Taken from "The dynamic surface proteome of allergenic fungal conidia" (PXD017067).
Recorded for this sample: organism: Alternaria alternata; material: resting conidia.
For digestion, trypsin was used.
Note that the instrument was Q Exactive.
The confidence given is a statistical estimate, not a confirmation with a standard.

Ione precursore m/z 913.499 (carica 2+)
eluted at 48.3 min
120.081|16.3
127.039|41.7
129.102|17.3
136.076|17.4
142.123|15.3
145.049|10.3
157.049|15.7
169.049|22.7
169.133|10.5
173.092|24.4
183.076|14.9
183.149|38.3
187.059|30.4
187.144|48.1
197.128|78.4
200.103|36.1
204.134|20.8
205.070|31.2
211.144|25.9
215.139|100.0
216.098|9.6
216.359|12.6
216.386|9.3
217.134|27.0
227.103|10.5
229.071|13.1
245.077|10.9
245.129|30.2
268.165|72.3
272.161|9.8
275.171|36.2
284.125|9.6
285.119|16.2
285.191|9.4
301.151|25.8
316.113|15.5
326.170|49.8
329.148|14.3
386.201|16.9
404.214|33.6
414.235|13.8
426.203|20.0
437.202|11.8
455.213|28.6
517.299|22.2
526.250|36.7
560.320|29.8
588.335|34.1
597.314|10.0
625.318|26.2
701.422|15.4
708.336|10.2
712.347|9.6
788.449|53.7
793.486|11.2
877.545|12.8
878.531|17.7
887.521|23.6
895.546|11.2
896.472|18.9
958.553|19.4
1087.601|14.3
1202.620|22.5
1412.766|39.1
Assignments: y2 at 204.134, y3 at 275.171, y4 at 404.214, y5 at 517.299, y6 at 588.335, y7 at 701.422, y8 at 788.449, y9 at 887.521, y10 at 958.553, y11 at 1087.601, y12 at 1202.620, y14 at 1412.766, b2 at 215.139, b4 at 414.235, y1-H2O at 129.102, y4-H2O at 386.201, b2-H2O at 197.128, b3-H2O at 268.165, a2 at 187.144, TA internal at 173.092, PL-CO internal at 183.149, AQ internal at 200.103, PL internal at 211.144, DE internal at 245.077, SLA internal at 272.161, TAQ internal at 301.151, DEA internal at 316.113, PLD internal at 326.170, PLDE internal at 455.213, PLDEA internal at 526.250, PLDEAV internal at 625.318
Match: LTAQPLDEAVSLAIEAGK
Certainty: secure
Modified residues: none
Matched intensity: 65%
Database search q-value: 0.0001
Cleavage: one end was not made by the enzyme